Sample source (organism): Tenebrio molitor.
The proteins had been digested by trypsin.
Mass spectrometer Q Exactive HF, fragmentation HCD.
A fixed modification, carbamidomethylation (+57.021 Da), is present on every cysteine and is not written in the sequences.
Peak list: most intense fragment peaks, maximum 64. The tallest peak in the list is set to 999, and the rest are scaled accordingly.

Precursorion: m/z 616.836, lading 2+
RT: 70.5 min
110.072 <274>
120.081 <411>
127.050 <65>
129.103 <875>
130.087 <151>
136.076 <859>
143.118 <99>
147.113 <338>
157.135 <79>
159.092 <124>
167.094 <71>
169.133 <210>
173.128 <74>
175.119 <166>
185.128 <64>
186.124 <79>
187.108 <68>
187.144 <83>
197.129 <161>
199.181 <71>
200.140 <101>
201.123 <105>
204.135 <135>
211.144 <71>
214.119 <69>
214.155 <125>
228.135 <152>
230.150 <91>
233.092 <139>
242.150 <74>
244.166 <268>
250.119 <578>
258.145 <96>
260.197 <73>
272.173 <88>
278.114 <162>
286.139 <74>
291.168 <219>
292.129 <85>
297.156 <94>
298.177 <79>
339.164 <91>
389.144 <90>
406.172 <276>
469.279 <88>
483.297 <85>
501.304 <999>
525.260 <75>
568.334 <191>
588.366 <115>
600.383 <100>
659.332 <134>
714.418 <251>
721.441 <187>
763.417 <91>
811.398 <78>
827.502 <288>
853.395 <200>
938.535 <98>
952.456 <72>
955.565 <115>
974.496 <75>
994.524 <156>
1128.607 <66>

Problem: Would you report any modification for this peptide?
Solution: Modifications to report: none.

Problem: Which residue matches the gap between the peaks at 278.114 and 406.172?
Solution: That is a gap of 128.058, so it matches glutamine (Q) (residue mass 128.059).

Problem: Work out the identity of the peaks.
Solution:
147.113 y(1) +K
204.135 y(2) +G
291.168 y(3) +S
501.304 y(5) +PL
600.383 y(6) +V
714.418 y(7) +N
827.502 y(8) +I
955.565 y(9) +Q
278.114 b(2) +NY
406.172 b(3) +Q
129.103 y(1)-H2O
130.087 y(1)-NH3
186.124 y(2)-H2O
187.108 y(2)-NH3
483.297 y(5)-H2O
242.150 y(5)-H2O^2
938.535 y(9)-NH3
469.279 y(9)-H2O^2
389.144 b(3)-NH3
250.119 a(2)
169.133 int. VP-CO
173.128 int. LS-CO
197.129 int. VP
200.140 int. IN-CO
201.123 int. LS
211.144 int. PL
214.119 int. NV
228.135 int. IN
258.145 int. LSG
292.129 int. YQ
298.177 int. PLS
136.076 imm Y

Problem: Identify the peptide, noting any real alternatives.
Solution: NYQINVPLSGK
Match probability: 0.99

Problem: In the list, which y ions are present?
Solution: y1, y2, y3, y5, y6, y7, y8 and y9.

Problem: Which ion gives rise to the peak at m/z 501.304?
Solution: The peak at m/z 501.304 is the ion y(5), which here means the last 5 residues (PLSGK), charge 1+.

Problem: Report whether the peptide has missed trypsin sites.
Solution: Count: 0.

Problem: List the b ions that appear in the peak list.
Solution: b2 and b3.